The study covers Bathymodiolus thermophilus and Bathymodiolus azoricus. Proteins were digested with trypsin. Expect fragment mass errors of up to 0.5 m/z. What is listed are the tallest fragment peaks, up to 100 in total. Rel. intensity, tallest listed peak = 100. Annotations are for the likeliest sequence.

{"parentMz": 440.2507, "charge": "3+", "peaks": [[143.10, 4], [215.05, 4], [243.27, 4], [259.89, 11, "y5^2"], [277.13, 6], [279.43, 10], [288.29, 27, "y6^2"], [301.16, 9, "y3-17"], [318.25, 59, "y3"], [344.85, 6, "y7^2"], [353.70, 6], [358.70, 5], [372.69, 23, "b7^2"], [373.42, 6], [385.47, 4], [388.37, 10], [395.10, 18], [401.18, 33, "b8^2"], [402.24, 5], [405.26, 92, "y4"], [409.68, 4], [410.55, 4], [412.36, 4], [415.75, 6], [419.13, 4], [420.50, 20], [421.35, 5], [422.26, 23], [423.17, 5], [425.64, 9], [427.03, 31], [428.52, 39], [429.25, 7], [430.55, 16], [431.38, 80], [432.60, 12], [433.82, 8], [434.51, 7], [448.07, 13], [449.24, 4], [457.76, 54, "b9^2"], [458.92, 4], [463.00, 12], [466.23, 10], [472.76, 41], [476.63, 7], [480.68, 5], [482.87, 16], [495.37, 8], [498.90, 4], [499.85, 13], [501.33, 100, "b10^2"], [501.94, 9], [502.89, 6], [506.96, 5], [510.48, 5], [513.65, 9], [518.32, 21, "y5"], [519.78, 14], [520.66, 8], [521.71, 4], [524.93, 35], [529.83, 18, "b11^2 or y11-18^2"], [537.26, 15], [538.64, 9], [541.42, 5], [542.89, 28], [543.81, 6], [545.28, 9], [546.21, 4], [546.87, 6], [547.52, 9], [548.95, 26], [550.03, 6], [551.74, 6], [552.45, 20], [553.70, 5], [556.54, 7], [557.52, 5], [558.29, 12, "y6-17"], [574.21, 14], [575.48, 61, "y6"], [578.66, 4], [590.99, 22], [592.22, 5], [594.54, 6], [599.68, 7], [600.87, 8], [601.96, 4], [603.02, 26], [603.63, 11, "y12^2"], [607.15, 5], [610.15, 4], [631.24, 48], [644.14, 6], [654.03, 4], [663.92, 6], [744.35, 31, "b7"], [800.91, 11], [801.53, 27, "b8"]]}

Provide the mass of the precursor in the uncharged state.
Result 1317.730 Da; calc: (m/z − 1.00728) × 3.

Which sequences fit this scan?
IELFAGLGISGNK
Chance of being right: 99%

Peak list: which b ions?
b7, b8, b9 and b10.

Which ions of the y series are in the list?
y3, y4, y5, y6, y7 and y12.

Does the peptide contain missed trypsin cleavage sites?
No missed cleavages.